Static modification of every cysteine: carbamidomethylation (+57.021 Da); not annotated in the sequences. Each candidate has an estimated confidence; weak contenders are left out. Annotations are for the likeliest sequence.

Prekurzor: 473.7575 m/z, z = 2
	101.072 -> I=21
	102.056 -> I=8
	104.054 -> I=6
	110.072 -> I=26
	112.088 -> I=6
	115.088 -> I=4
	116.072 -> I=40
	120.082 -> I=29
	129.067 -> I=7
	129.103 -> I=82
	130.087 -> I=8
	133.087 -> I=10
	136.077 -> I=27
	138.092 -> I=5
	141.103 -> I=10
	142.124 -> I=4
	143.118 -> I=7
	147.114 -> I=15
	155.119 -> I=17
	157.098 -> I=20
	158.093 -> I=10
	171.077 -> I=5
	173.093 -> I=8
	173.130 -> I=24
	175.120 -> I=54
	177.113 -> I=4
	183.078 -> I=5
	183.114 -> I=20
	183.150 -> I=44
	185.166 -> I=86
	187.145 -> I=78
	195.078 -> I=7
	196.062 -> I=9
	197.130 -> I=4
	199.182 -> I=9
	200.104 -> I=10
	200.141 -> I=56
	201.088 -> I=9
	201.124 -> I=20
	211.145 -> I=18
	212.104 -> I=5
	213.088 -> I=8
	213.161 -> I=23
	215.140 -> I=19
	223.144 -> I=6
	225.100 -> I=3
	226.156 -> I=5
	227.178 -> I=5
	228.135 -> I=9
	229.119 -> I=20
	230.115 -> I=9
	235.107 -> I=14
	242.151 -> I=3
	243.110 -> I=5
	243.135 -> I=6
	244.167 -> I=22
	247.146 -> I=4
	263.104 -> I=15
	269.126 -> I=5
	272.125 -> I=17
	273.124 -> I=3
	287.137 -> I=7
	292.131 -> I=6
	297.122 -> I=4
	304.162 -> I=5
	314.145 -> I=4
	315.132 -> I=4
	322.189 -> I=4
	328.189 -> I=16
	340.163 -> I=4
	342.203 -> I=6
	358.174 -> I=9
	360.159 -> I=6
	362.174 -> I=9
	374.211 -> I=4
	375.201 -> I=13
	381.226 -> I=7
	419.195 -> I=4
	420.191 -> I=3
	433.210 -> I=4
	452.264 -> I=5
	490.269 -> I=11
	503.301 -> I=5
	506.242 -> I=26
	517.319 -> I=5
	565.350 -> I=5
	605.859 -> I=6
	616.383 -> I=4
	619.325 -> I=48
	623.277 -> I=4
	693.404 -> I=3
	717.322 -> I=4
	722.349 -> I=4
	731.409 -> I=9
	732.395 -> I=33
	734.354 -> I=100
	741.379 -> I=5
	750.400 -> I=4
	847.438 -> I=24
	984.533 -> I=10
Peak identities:
- y1 +R, 175.120
- y2 +E, 304.162
- y3 +A, 375.201
- y4 +M, 506.242
- y5 +L, 619.325
- y6 +D, 734.354
- y7 +L, 847.438
- b2 +VL, 213.161
- b3 +D, 328.189
- y1-NH3, 158.093
- y2-NH3, 287.137
- y3-NH3, 358.174
- y6-NH3, 717.322
- a2, 185.166
- internal LDL, 342.203
- internal DLM, 360.159
- imm. E, 102.056
- imm. M, 104.054
- imm. R-NH3, 112.088
Best candidate: VLDLMAER [almost certain]
Modified residues: none | Calculated monoisotopic mass: 945.4954 Da | Mass error: +5.4 ppm | Intensity explained: 31% | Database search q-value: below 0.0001
Probable co-eluting peptide: NLPIYQQLAHPK (3+), giving y1 147.114, b2 228.135, y2 244.167, y3 381.226, y4 452.264, y5 565.350, y6 693.404, y8 984.533

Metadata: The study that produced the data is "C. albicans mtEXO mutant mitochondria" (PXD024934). organism=Candida albicans. Conditions of this sample: material: isolated mitochondria; extract: FASP trypsin digest. The peptides come from proteins digested with trypsin. Spectra were recorded on LTQ Orbitrap Elite using HCD fragmentation.